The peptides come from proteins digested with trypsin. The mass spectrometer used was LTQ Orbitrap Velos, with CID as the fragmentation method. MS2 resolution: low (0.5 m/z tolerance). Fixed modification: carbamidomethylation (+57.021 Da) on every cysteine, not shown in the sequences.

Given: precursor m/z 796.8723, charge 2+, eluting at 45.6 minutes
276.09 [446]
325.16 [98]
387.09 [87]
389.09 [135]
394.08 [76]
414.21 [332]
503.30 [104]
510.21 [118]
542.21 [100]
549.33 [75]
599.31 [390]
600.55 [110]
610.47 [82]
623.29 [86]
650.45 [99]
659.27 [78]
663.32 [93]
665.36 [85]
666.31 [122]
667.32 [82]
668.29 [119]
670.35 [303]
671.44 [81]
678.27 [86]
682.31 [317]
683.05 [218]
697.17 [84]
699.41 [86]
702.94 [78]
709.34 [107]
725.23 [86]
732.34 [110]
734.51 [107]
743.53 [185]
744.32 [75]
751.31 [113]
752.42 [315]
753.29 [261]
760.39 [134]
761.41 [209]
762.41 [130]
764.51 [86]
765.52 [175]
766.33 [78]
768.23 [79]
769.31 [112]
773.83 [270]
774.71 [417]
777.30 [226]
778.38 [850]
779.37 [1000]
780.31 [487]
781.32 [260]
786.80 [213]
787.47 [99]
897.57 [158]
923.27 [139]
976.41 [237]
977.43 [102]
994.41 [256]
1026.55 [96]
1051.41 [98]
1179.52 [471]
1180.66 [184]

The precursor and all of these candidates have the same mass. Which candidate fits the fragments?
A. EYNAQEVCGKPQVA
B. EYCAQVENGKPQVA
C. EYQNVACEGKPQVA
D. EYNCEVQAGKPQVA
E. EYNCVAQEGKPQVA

D fits best. Matched b and y ions: 10 for A, 11 for B, 10 for C, 14 for D and 12 for E.

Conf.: 0.99
Matched peaks:
  414.21 y_4
  542.21 y_5
  599.31 y_6
  670.35 y_7
  897.57 y_9
  1026.55 y_10
  732.34 y_13(2+)
  923.27 b_7
  994.41 b_8
  1051.41 b_9
  1179.52 b_10
  702.94 b_12(2+)
  752.42 b_13(2+)
  389.09 b_3-H2O
  549.33 b_4-H2O
  678.27 b_5-H2O
  777.30 b_6-H2O
  976.41 b_8-H2O
  668.29 a_5
  671.44 y_7+i
  977.43 b_8-H2O+i
  1180.66 b_10+i